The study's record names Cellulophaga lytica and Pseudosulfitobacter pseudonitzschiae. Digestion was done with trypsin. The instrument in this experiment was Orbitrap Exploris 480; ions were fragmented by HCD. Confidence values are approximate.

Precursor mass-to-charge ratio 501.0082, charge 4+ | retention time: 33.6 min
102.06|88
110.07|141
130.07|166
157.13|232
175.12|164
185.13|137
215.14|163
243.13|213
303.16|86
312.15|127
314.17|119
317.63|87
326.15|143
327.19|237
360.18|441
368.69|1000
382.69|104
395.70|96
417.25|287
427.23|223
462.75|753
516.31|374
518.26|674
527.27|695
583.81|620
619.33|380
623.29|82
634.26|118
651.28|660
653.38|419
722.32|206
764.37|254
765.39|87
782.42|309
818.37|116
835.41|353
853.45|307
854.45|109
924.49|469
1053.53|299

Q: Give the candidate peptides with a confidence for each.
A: LGDHNNLAIEAAEHVLER
Assignment confidence: 0.99
Other possibilities: n/a

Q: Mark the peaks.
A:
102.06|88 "imm. E"
110.07|141 "imm. H"
130.07|166 "?"
157.13|232 "internal LA-CO"
175.12|164 "y1"
185.13|137 "internal LA"
215.14|163 "internal IE-CO"
243.13|213 "internal IE"
303.16|86 "?"
312.15|127 "?"
314.17|119 "internal AIE"
317.63|87 "b6-NH3++"
326.15|143 "b6++"
327.19|237 "y5++"
360.18|441 "?"
368.69|1000 "?"
382.69|104 "b7++"
395.70|96 "?"
417.25|287 "y3"
427.23|223 "y7++"
462.75|753 "y8++"
516.31|374 "y4"
518.26|674 "y9-H2O++"
527.27|695 "y9++"
583.81|620 "y10++"
619.33|380 "y11++"
623.29|82 "a6"
634.26|118 "b6-NH3"
651.28|660 "b6"
653.38|419 "y5"
722.32|206 "?"
764.37|254 "b7"
765.39|87 "y6-NH3"
782.42|309 "y6"
818.37|116 "b8-NH3"
835.41|353 "b8"
853.45|307 "y7"
854.45|109 "?"
924.49|469 "y8"
1053.53|299 "y9"

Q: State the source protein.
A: Hydroxymethylbilane synthase (Celly_1548, F0R9P0, Cellulophaga lytica), residues 275 to 292.

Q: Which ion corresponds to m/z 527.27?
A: At m/z 527.27 the ion is y9++, which denotes the last 9 residues (EAAEHVLER), charge 2+.